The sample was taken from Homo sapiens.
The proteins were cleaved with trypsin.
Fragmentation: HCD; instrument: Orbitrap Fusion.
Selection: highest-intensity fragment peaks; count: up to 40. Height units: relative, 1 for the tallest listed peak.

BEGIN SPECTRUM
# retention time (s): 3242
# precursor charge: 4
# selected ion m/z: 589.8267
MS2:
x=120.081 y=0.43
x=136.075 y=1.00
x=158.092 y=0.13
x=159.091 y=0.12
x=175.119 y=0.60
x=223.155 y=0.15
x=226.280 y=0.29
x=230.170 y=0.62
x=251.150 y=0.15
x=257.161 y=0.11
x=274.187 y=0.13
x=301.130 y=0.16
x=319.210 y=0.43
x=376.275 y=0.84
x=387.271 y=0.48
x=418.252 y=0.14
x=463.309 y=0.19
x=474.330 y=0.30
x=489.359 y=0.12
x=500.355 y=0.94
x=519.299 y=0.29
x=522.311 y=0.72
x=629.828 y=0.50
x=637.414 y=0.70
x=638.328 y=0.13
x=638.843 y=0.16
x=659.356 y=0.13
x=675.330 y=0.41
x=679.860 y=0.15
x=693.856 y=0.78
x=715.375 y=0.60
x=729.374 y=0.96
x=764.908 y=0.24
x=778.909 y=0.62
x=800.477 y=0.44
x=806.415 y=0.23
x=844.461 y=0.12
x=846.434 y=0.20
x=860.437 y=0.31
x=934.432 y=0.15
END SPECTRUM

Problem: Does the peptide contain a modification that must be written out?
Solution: Yes. To report: a TMT 6/10/11-plex tag on the N-terminus.

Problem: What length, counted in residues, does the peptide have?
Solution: Residue count: 18.

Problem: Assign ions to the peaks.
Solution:
136.075 → Y immonium
729.374 → b11++
500.355 → y4+
693.856 → b10++
637.414 → y5+
230.170 → intact tag
778.909 → b12++
175.119 → y1+
629.828 → b9++
387.271 → y3+
800.477 → y6+
319.210 → y5++
860.437 → b13++
519.299 → b3+
301.130 → int YH
223.155 → int HL-CO
251.150 → int HL
418.252 → b2+
158.092 → y1-NH3+
274.187 → y2+
844.461 → b6+
257.161 → y2-NH3+

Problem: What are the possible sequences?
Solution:
1. (+229.16)-TSTPLDREEQAVYHLLVR 99%